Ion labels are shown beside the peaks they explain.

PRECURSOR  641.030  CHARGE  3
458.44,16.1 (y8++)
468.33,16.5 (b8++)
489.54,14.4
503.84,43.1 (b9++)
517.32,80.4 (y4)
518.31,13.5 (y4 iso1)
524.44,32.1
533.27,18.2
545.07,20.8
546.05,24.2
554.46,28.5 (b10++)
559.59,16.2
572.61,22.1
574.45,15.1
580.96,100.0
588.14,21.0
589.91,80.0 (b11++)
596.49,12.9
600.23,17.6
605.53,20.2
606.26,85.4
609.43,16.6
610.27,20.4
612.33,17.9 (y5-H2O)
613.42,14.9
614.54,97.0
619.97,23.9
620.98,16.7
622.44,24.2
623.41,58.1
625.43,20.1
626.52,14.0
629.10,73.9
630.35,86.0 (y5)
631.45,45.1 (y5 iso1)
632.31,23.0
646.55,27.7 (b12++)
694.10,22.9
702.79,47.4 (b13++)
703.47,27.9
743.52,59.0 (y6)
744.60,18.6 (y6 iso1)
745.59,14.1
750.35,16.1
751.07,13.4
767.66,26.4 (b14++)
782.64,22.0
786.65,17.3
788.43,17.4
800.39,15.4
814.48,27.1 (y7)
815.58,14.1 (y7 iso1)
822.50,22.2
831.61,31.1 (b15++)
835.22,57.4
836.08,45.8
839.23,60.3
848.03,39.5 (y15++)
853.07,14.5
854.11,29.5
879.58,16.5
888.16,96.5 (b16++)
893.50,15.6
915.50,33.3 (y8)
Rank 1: LIDQHTNIATALLEQIK
Estimated confidence: confident, 99%
Next best: none close
Modifications: none
Intensity explained: 40%
Bonds covered: 10 of 16
Measured neutral mass: 1920.068 Da

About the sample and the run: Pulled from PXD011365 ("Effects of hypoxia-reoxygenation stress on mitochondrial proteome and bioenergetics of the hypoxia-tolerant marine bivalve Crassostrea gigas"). The sample derives from Magallana gigas. Experimental condition: material: gill mitochondria; extract: phosphoprotein-enriched mitochondrial proteins. Proteins were proteolysed with trypsin. Low-resolution MS/MS; allow 0.5 m/z on fragment masses.